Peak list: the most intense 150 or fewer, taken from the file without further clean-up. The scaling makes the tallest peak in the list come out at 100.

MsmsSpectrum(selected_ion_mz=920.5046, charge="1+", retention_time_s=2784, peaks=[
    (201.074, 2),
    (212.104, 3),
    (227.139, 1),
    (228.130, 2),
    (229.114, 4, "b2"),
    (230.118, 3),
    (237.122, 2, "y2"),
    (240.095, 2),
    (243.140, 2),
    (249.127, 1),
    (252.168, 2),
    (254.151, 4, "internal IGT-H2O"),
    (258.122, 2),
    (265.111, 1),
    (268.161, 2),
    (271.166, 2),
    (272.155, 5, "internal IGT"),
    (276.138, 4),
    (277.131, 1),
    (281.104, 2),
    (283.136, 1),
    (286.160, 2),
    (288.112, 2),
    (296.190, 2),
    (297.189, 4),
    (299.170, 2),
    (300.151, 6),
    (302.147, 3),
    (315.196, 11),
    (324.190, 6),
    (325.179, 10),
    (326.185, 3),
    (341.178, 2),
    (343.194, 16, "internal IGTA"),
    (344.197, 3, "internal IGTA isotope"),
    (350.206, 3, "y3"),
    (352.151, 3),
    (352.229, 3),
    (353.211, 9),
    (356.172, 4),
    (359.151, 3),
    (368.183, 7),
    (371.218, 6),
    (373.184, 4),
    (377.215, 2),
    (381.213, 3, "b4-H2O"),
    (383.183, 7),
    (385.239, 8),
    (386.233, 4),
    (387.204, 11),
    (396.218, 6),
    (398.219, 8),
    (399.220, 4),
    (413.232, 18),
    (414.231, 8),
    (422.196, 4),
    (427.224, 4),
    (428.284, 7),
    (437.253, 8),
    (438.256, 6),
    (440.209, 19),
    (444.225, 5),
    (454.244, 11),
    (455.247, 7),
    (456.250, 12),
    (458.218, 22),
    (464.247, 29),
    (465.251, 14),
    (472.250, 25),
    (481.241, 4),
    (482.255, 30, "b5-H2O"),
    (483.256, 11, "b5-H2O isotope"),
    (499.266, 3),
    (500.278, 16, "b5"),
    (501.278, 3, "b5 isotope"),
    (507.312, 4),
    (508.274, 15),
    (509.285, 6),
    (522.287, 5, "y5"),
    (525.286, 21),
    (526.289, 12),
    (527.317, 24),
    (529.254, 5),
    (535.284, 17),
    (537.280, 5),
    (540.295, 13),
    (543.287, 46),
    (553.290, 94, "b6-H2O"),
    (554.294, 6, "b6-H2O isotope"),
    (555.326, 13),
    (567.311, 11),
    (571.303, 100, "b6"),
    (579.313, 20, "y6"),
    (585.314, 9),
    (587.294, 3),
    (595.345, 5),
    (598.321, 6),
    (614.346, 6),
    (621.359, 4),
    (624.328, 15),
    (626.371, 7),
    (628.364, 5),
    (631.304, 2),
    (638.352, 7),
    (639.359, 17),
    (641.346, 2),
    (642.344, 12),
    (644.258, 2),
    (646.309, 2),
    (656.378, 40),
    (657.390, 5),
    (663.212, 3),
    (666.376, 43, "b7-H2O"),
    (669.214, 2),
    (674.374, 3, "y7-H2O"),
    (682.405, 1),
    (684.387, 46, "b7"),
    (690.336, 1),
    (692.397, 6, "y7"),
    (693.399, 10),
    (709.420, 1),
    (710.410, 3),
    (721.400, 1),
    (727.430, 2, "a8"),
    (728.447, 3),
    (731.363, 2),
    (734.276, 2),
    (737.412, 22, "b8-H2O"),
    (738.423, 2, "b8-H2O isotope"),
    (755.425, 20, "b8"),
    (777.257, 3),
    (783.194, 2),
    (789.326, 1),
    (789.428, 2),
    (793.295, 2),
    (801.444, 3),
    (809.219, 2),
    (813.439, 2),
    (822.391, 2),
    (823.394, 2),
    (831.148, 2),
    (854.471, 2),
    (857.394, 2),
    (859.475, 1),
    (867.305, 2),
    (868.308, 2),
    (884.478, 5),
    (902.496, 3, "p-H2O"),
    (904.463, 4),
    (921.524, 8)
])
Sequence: EVIGTAIAF (prob. 0.99)
Modified residues: none; Chemical formula: C43H69N9O13; Monoisotopic mass: 919.5015 Da; Precursor mass error: -4.5 ppm; Intensity explained: 37%; Backbone bonds with an ion: 7 of 8; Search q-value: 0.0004; Neutral mass: 919.497 Da

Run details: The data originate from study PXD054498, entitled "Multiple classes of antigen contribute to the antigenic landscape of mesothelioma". Taxon: Homo sapiens. The analysis was done without digesting the sample with a protease. Recorded on Bruker Daltonics timsTOF series.